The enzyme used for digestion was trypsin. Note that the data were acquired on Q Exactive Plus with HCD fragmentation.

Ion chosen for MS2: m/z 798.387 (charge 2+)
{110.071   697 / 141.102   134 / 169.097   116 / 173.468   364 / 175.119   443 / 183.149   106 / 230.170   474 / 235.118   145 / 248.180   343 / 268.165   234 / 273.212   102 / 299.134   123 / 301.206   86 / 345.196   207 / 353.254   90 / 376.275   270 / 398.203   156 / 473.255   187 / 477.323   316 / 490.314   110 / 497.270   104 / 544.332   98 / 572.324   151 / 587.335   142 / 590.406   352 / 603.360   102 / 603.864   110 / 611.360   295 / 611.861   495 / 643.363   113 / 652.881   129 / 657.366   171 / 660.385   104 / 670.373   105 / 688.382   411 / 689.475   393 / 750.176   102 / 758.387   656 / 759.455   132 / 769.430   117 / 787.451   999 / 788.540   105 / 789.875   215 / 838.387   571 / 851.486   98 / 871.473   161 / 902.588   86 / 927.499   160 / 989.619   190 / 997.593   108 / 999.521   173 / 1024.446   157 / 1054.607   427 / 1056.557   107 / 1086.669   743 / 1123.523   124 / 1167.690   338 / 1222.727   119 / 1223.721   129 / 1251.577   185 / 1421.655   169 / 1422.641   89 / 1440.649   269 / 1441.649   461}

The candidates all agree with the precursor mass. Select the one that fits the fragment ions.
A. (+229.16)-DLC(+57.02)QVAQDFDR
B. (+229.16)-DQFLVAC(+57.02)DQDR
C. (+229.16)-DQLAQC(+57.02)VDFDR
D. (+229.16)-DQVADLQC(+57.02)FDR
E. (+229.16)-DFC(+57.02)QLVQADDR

Selected: D, (+229.16)-DQVADLQC(+57.02)FDR. How many b and y ions does each candidate match? 4 for A, 6 for B, 7 for C, 13 for D and 4 for E.

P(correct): 99%
Interpreted peaks:
m/z 175.12: y1
m/z 838.39: y6
m/z 1024.45: y8
m/z 1123.52: y9
m/z 1251.58: y10
m/z 345.20: b1
m/z 473.26: b2
m/z 572.32: b3
m/z 643.36: b4
m/z 758.39: b5
m/z 871.47: b6
m/z 999.52: b7
m/z 1421.66: b10
m/z 544.33: a3
m/z 789.88: parent-NH3^2
m/z 230.17: tag ion